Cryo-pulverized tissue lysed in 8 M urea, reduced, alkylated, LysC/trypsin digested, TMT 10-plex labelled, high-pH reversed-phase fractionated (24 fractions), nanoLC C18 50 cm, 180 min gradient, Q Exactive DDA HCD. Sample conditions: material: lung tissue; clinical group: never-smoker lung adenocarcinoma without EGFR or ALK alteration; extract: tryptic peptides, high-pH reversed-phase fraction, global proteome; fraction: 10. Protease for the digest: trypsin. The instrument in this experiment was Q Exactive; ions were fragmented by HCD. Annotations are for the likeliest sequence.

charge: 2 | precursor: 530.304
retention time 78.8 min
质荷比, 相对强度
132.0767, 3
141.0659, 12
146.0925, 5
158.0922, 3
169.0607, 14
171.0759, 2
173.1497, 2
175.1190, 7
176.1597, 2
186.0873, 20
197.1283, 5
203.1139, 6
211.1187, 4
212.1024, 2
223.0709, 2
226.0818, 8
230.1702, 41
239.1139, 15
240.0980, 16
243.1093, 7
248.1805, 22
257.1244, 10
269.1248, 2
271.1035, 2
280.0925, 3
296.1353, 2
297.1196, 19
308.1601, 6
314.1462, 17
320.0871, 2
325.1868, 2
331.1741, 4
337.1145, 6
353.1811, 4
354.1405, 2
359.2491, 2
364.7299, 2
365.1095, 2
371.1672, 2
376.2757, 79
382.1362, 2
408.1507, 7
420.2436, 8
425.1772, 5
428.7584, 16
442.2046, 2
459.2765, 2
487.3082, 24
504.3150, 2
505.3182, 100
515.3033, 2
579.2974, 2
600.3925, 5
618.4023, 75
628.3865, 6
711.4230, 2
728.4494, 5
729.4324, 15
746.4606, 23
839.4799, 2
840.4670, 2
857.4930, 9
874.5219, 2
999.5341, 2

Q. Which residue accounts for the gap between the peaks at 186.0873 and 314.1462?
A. The observed gap, 128.0589, agrees with the residue mass of glutamine (Q), 128.0586.

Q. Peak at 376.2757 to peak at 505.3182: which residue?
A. The residue matching the gap of 129.0425 is glutamate (E), residue mass 129.0426.

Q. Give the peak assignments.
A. 158.0922 is a2, 169.0607 is b2-NH3, 186.0873 is b2, 230.1702 is whole tag, 243.1093 is internal NQ, 257.1244 is internal QQ, 296.1353 is b3-H2O, 297.1196 is b3-NH3, 314.1462 is b3, 359.2491 is y1-NH3, 364.7299 is y4-H2O^2, 371.1672 is internal NQQ, 376.2757 is y1, 425.1772 is b4-NH3, 428.7584 is y5-H2O^2, 442.2046 is b4, 487.3082 is y2-H2O, 505.3182 is y2, 600.3925 is y3-H2O, 618.4023 is y3, 728.4494 is y4-H2O, 729.4324 is y4-NH3, 746.4606 is y4, 857.4930 is y5-NH3, 874.5219 is y5

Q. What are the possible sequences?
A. ANQQLEK[+229.1629] (99%)

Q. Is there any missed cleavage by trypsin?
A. None were missed.

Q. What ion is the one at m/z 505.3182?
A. m/z 505.3182 is y2: the last 2 residues (EK), charge 1+.